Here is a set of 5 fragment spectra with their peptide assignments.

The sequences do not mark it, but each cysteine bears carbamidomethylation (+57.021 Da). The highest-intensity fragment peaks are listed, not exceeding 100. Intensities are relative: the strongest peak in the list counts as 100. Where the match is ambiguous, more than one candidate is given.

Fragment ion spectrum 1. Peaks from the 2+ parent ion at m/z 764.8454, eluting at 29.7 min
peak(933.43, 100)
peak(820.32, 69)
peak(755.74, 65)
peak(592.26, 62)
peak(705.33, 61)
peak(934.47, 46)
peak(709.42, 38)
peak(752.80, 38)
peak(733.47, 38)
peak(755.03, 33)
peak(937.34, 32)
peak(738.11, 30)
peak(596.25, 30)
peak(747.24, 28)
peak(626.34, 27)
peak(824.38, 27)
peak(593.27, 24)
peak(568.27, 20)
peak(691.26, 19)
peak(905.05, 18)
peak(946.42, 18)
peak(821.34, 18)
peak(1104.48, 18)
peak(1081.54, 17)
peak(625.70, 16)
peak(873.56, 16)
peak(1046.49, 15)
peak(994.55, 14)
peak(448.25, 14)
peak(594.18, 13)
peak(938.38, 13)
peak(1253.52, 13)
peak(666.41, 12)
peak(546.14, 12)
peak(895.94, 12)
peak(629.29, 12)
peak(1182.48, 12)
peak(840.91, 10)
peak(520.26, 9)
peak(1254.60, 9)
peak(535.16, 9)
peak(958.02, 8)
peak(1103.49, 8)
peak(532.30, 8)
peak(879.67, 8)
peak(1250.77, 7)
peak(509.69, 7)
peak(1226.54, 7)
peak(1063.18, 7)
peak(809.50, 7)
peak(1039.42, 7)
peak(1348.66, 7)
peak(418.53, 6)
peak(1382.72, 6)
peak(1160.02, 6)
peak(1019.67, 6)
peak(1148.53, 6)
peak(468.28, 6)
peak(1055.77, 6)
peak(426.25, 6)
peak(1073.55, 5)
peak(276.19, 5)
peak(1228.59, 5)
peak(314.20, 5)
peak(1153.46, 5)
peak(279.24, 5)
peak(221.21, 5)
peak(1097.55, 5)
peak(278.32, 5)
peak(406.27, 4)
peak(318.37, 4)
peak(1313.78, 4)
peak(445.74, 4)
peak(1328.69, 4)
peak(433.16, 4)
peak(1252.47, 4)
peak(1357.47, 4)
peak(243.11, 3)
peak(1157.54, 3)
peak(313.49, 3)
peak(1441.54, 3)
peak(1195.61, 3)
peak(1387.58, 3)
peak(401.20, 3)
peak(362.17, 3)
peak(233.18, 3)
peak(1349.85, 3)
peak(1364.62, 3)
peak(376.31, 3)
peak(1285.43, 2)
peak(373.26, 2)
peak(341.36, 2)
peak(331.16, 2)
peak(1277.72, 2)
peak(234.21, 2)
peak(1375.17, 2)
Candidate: YDM[Oxidation]GILDLGSGDEK
How sure: 0.99
Chemical formula: C64H101N15O26S
Peak identities: 933.43 = y9 | 820.32 = y8 | 755.74 = parent-18^2 | 592.26 = y6 | 705.33 = y7 | 934.47 = y9+i | 709.42 = b6 | 937.34 = b8 | 596.25 = b5 | 824.38 = b7 | 593.27 = y6+i | 568.27 = a5 | 691.26 = b6-18 | 821.34 = y8+i | 1081.54 = b10 | 1046.49 = y10 | 994.55 = b9 | 448.25 = y4 | 938.38 = b8+i | 1253.52 = b12 | 1254.60 = b12+i | 535.16 = y5 | 1103.49 = y11 | 1348.66 = y13-17 | 1382.72 = b13 | 426.25 = b3 | 276.19 = y2 | 279.24 = b2 | 1349.85 = y13-17+i | 1364.62 = b13-18 | 373.26 = y3-18

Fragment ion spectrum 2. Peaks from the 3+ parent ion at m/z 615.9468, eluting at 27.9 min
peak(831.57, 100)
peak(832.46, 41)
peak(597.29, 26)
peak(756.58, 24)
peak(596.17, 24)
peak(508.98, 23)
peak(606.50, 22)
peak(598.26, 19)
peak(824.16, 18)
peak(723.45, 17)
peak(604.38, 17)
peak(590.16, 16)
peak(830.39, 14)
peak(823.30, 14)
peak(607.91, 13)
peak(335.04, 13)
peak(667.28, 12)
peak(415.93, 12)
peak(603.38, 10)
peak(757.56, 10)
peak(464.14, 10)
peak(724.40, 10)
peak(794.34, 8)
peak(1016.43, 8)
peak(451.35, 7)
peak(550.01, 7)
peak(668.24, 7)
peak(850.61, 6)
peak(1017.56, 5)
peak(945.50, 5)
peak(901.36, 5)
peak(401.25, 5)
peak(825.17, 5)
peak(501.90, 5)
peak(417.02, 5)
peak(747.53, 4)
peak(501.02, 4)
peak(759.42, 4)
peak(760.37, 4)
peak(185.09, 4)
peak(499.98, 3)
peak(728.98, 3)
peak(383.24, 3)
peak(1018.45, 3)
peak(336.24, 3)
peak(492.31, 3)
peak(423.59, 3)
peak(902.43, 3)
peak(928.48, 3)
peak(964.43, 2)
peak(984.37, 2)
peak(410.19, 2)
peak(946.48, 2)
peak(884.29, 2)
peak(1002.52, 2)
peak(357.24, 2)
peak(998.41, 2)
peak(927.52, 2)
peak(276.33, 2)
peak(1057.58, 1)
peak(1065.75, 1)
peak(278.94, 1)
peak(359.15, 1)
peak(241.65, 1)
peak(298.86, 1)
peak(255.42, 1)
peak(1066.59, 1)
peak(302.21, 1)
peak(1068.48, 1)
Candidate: AISEPNFSVAYANM[Oxidation]CR
How sure: 0.99
Chemical formula: C78H120N22O26S2
Peak identities: 831.57 = y14^2 | 756.58 = b14^2 | 596.17 = y4 | 508.98 = b10^2 | 723.45 = y12^2 | 590.16 = b11^2 | 830.39 = y6 | 335.04 = y2 | 667.28 = y5 | 415.93 = y6^2 | 464.14 = y3-18 or b9-18^2 | 1016.43 = b10 | 451.35 = y7^2 | 668.24 = y5+i | 1017.56 = b10+i | 945.50 = b9 | 901.36 = y7 | 401.25 = b4 | 759.42 = b7 | 185.09 = b2 | 383.24 = b4-18 | 423.59 = b8^2 | 902.43 = y7+i | 946.48 = b9+i | 884.29 = y7-17

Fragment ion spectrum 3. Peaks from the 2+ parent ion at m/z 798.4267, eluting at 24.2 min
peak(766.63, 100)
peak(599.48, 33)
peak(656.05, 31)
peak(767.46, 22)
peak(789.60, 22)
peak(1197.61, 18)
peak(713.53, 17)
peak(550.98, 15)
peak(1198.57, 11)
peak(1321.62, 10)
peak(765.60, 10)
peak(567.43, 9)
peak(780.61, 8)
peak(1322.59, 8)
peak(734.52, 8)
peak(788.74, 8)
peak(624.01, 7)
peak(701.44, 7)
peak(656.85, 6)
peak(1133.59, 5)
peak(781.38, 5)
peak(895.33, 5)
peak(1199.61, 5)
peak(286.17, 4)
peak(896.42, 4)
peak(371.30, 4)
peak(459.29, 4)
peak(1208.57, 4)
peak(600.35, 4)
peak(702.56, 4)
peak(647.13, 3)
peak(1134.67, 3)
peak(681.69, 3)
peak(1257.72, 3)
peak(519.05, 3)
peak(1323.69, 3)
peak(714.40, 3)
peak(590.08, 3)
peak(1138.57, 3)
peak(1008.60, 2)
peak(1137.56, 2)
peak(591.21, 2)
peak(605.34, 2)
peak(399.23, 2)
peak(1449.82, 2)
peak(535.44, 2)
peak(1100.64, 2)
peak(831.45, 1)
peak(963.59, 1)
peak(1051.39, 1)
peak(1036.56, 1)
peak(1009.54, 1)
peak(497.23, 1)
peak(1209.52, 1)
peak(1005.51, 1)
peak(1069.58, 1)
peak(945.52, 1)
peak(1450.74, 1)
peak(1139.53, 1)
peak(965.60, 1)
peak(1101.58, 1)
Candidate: AVDLPHM[Oxidation]DIEALKK
How sure: 0.99
Chemical formula: C70H118N18O22S
Peak identities: 599.48 = y10^2 | 656.05 = y11^2 | 789.60 = parent-18^2 | 1197.61 = y10 | 713.53 = y12^2 | 550.98 = y9^2 | 1198.57 = y10+i | 1321.62 = b12 | 1322.59 = b12+i | 701.44 = y6 | 895.33 = b8 | 286.17 = b3 | 459.29 = y4 | 1208.57 = b11 | 702.56 = y6+i | 1008.60 = b9 | 1137.56 = b10 | 605.34 = a6 | 399.23 = b4 | 1449.82 = b13 | 1009.54 = b9+i | 1209.52 = b11+i | 945.52 = y8-18 | 1450.74 = b13+i

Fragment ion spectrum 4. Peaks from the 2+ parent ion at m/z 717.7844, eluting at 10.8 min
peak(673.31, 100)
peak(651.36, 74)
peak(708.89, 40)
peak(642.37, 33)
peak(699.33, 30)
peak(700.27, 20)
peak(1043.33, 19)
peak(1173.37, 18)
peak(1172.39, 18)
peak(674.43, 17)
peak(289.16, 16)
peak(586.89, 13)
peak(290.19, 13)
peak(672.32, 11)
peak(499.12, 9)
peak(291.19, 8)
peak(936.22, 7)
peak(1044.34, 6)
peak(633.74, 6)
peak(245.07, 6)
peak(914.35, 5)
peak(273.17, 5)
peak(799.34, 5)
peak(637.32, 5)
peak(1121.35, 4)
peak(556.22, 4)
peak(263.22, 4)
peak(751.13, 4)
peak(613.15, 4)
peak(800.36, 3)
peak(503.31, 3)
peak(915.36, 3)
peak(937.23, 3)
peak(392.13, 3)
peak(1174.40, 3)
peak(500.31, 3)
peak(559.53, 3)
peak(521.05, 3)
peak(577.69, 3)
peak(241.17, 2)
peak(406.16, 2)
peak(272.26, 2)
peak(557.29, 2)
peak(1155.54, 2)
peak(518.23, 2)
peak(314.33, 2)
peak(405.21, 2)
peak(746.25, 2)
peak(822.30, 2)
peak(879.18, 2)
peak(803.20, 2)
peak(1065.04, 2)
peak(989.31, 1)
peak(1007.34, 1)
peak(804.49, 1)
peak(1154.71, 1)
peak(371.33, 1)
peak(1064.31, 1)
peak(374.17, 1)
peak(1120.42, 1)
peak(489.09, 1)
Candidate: KGQGGAGGADDEEED
How sure: 0.99
Chemical formula: C54H83N17O29
Peak identities: 651.36 = b14^2 | 708.89 = parent-18^2 | 642.37 = b14-18^2 | 1043.33 = b12 | 1172.39 = b13 | 586.89 = b13^2 | 499.12 = b6 | 936.22 = y9 | 1044.34 = b12+i | 245.07 = y2-18 | 914.35 = b11 | 799.34 = b10 | 1121.35 = y12 | 556.22 = b7 | 751.13 = y6 | 613.15 = b8 | 915.36 = b11+i | 937.23 = y9+i | 392.13 = y3 | 500.31 = b6+i | 521.05 = y4 | 557.29 = b7+i

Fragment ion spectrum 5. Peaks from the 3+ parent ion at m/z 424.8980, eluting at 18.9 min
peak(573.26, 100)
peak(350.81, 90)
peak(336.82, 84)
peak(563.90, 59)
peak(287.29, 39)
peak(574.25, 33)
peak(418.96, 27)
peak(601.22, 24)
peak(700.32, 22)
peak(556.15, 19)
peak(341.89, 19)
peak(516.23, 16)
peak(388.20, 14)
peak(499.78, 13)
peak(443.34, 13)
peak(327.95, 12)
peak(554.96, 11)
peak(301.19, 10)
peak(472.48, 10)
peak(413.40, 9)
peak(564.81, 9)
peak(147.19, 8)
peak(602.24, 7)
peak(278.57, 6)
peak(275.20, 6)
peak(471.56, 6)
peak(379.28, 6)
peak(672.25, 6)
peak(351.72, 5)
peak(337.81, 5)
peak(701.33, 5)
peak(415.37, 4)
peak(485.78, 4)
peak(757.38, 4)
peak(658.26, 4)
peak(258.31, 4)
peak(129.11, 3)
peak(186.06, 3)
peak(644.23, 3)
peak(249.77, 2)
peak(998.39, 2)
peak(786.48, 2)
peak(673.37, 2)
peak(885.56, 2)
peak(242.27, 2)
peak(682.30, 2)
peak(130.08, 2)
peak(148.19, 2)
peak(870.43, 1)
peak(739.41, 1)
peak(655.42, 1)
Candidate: LKDDEVGQLQK
How sure: 0.99
Chemical formula: C54H93N15O20
Peak identities: 573.26 = y5 | 350.81 = b6^2 | 336.82 = y6^2 | 563.90 = b10^2 | 287.29 = y5^2 | 574.25 = y5+i | 418.96 = parent-18^3 | 601.22 = b5 | 700.32 = b6 | 341.89 = b6-18^2 | 516.23 = y4 | 388.20 = y3 | 499.78 = b9^2 | 443.34 = b8^2 | 554.96 = b10-18^2 | 301.19 = b5^2 | 147.19 = y1 | 602.24 = b5+i | 275.20 = y2 | 379.28 = b7^2 | 701.33 = b6+i | 757.38 = b7 | 998.39 = b9

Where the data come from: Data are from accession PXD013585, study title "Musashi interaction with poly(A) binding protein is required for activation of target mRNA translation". Sample from Xenopus laevis. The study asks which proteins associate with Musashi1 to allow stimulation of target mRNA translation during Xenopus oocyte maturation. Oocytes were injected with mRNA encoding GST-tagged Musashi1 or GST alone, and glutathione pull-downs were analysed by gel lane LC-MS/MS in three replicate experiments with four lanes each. Proteins were subjected to digestion with trypsin. The data come from LTQ Orbitrap Velos. The fragment scans are low resolution (about ±0.5 m/z).